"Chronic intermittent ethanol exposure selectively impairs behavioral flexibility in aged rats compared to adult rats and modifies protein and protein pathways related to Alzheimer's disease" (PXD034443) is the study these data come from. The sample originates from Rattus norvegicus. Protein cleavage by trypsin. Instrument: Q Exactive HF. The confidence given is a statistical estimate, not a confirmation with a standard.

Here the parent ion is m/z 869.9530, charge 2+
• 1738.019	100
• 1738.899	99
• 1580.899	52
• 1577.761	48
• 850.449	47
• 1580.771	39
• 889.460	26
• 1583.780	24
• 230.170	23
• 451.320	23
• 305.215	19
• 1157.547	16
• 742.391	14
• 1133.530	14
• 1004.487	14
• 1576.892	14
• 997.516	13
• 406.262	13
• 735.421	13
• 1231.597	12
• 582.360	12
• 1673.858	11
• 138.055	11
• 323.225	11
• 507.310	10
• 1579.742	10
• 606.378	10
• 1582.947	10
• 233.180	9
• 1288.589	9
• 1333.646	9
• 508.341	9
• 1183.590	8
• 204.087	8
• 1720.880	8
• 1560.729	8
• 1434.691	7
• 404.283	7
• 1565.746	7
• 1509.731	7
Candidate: (tmtpro)-TTVEDFC(cam)MK(tmtpro), probability 0.99
Theoretical neutral mass: 1737.8927 Da
Error: -0.7 ppm
Share of listed intensity explained: 45%
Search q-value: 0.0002
Peak assignments:
precursor	1738.899
b5	850.449
y4	889.460
y1	451.320
cleaved tag	305.215
b7	1157.547
y3	742.391
y6	1133.530
y5	1004.487
b6	997.516
b1	406.262
b4	735.421
y2	582.360
b2	507.310
b3	606.378
b8	1288.589
y8	1333.646